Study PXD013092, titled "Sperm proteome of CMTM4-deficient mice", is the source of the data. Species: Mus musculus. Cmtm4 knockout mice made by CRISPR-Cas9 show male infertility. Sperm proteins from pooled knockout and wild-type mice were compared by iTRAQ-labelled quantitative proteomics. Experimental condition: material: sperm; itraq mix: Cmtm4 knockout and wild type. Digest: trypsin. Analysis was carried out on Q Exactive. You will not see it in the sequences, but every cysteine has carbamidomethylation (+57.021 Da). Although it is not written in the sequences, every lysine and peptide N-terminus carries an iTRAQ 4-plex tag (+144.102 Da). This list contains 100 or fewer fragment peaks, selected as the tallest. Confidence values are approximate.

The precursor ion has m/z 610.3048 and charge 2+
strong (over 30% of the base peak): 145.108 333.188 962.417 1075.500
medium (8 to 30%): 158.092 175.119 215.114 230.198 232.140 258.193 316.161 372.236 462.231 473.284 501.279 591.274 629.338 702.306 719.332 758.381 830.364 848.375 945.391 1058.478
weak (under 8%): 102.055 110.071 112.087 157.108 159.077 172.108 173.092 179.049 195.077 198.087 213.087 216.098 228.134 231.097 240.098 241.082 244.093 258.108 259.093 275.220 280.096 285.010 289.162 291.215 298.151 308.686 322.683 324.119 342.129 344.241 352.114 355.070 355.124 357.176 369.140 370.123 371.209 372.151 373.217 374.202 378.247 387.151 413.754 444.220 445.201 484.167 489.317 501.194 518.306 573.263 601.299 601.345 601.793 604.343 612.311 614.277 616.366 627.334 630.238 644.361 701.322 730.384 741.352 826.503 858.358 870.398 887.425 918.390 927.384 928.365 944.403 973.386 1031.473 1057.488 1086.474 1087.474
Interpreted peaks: 102.055 (imm E) | 112.087 (imm R-17) | 145.108 (cleaved tag) | 157.108 (y1-18) | 158.092 (y1-17) | 159.077 (internal TG) | 175.119 (y1) | 213.087 (internal ET-18) | 215.114 (y2-17) | 216.098 (internal NE-28) | 230.198 (a1) | 231.097 (internal ET) | 232.140 (y2) | 240.098 (internal EQ-18) | 241.082 (internal EE-18) | 244.093 (internal NE) | 258.108 (internal EQ) | 258.193 (b1) | 259.093 (internal EE) | 316.161 (y3-17) | 333.188 (y3) | 344.241 (a2) | 369.140 (internal EQE-18) | 372.151 (internal NEQ) | 372.236 (b2) | 387.151 (internal EQE) | 444.220 (y4-18) | 445.201 (y4-17) | 462.231 (y4) | 473.284 (a3) | 501.194 (internal NEQE) | 501.279 (b3) | 573.263 (y5-18) | 591.274 (y5) | 601.299 (prec-18^2+) | 601.345 (a4) | 601.793 (prec-17^2+) | 612.311 (b4-17) | 629.338 (b4) | 701.322 (y6-18) | 702.306 (y6-17) | 719.332 (y6) | 730.384 (a5) | 741.352 (b5-17) | 758.381 (b5) | 830.364 (y7-18) | 848.375 (y7) | 870.398 (b6-17) | 887.425 (b6) | 944.403 (y8-18) | 945.391 (y8-17) | 962.417 (y8)
Sequence: LNEQEETGR, 99%
Chemical formula: C46[13C]3H82N15[15N]O20
Theoretical neutral mass: 1218.5962 Da
Error: -1.0 ppm
Bonds covered: 8 of 8
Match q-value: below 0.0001
Organism: Mus musculus